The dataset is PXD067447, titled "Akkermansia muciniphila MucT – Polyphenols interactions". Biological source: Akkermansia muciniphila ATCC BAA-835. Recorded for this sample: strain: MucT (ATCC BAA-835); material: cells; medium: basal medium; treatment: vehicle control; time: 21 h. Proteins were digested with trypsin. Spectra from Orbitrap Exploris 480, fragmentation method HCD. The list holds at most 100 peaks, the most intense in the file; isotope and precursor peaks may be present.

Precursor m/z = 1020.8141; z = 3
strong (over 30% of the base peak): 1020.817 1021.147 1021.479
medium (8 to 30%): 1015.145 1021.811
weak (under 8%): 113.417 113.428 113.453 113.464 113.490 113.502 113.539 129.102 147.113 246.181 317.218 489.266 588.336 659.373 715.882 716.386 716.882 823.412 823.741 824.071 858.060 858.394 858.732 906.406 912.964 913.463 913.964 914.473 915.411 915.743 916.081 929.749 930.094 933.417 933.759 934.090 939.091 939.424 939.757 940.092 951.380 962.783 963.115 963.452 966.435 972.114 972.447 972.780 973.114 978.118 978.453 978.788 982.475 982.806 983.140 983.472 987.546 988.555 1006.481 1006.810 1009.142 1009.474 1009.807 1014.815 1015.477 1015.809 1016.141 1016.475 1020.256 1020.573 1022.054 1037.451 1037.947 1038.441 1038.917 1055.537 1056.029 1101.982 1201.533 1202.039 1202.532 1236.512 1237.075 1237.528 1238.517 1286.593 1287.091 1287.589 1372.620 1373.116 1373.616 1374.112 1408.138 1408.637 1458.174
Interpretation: DAYQDSRDAVDHAADRTADKAEAVGDAVK, 99%
Monoisotopic mass: 3059.4180 Da; Intensity explained: 84%; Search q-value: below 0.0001; Species: Akkermansia muciniphila; Neutral mass: 3059.420 Da
Peaks accounted for:
| m/z | ion |
|---|---|
| 129.102 | y(1)-H2O |
| 147.113 | y(1) |
| 246.181 | y(2) |
| 317.218 | y(3) |
| 489.266 | y(5) |
| 588.336 | y(6) |
| 659.373 | y(7) |
| 715.882 | y(14)^2 |
| 716.386 | y(14)^2 M+1 |
| 716.882 | y(14)^2 M+2 |
| 912.964 | y(18)^2 |
| 913.463 | y(18)^2 M+1 |
| 913.964 | y(18)^2 M+2 |
| 914.473 | y(18)^2 M+3 |
| 951.380 | b(8) |
| 982.475 | y(28)^3 |
| 982.806 | y(28)^3 M+1 |
| 983.140 | y(28)^3 M+2 |
| 983.472 | y(28)^3 M+3 |
| 987.546 | y(10) |
| 988.555 | y(10) M+1 |
| 1014.815 | precursor-H2O^3 |
| 1015.145 | precursor-NH3^3 |
| 1015.477 | precursor-NH3^3 M+1 |
| 1015.809 | precursor-NH3^3 M+2 |
| 1016.141 | precursor-NH3^3 M+3 |
| 1020.817 | precursor^3 |
| 1021.147 | precursor^3 M+1 |
| 1021.479 | precursor^3 M+2 |
| 1021.811 | precursor^3 M+3 |
| 1037.451 | b(19)^2 |
| 1037.947 | b(19)^2 M+1 |
| 1038.441 | b(19)^2 M+2 |
| 1055.537 | y(21)^2 |
| 1201.533 | b(22)^2 |
| 1202.039 | b(22)^2 M+1 |
| 1202.532 | b(22)^2 M+2 |
| 1236.512 | b(11) |
| 1237.075 | b(23)^2 |
| 1286.593 | b(24)^2 |
| 1287.091 | b(24)^2 M+1 |
| 1287.589 | b(24)^2 M+2 |
| 1372.620 | b(26)^2 |
| 1373.116 | b(26)^2 M+1 |
| 1373.616 | b(26)^2 M+2 |
| 1374.112 | b(26)^2 M+3 |
| 1408.138 | b(27)^2 |
| 1408.637 | b(27)^2 M+1 |